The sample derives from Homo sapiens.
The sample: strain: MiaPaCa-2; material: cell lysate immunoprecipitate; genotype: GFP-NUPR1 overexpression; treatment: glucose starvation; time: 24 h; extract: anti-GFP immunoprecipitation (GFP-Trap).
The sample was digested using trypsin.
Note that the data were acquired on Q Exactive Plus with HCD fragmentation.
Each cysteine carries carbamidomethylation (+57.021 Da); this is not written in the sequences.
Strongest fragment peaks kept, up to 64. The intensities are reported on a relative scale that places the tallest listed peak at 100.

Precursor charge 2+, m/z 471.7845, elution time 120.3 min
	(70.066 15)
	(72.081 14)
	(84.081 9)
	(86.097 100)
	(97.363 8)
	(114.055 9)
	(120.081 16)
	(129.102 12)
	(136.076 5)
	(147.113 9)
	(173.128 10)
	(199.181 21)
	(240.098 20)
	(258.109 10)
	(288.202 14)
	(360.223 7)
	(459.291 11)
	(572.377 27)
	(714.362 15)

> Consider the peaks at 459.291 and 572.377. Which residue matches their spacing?
The separation is 113.086, consistent with leucine or isoleucine (L/I) at residue mass 113.084.

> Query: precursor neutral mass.
941.554 Da, from (m/z − 1.00728) × 2.

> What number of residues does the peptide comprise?
Residues: 9.

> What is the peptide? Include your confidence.
1) [Acetyl]-ASGILVNVK | 0.99

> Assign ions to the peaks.
V immonium	72.081
K-NH3 immonium	84.081
L/I immonium	86.097
b1	114.055
y1-H2O	129.102
y1	147.113
b3-H2O	240.098
b3	258.109
y3	360.223
y4	459.291
y5	572.377

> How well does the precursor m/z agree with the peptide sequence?
Since the calculated m/z is 471.7846, the error works out to -0.1 ppm.

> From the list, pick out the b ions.
b1 and b3.